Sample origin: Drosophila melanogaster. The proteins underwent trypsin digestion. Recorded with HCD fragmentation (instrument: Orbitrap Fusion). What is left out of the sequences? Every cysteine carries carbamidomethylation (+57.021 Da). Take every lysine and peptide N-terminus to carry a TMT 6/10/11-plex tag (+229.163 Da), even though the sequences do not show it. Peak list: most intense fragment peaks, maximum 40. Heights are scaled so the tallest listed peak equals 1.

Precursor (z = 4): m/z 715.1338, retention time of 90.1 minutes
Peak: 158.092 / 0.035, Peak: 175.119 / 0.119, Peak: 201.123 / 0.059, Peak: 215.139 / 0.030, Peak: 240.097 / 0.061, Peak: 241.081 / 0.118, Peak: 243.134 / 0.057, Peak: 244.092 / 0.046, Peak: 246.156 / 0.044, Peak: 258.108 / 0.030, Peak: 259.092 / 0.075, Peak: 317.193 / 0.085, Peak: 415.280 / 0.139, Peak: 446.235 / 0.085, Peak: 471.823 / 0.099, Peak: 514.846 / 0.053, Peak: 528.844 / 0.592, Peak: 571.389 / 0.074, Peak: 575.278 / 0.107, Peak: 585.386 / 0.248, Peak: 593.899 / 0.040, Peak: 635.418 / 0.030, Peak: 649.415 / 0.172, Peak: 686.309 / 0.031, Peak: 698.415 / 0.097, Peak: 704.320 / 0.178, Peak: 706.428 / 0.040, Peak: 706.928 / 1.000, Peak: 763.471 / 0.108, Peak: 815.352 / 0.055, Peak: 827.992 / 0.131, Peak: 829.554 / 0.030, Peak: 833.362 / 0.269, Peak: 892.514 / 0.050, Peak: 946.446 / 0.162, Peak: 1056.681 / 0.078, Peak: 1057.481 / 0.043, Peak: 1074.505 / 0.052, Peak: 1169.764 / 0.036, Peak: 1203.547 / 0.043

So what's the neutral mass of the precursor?
That works out to 2856.506 Da: (m/z − 1.00728) × 4.

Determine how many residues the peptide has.
The peptide is 20 residues long.

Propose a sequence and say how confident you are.
KLELNIQDLEEQLEEEEAAR
Confidence: very high, 99%
Competing matches: none in contention

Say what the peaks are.
158.092: y1-NH3; 175.119: y1; 215.139: int. LE-CO; 240.097: int. EQ-H2O; 241.081: int. EE-H2O; 243.134: int. LE; 244.092: int. QD; 246.156: y2; 258.108: int. EQ; 259.092: int. EE; 317.193: y3; 415.280: b3(2+); 446.235: y4; 471.823: b4(2+); 528.844: b5(2+); 575.278: y5; 585.386: b6(2+); 649.415: b7(2+); 686.309: y6-H2O; 698.415: b8-NH3(2+); 704.320: y6; 706.928: b8(2+); 763.471: b9(2+); 815.352: y7-H2O; 827.992: b10(2+); 829.554: b3; 833.362: y7; 892.514: b11(2+); 946.446: y8; 1056.681: b5; 1057.481: y9-NH3; 1074.505: y9; 1169.764: b6; 1203.547: y10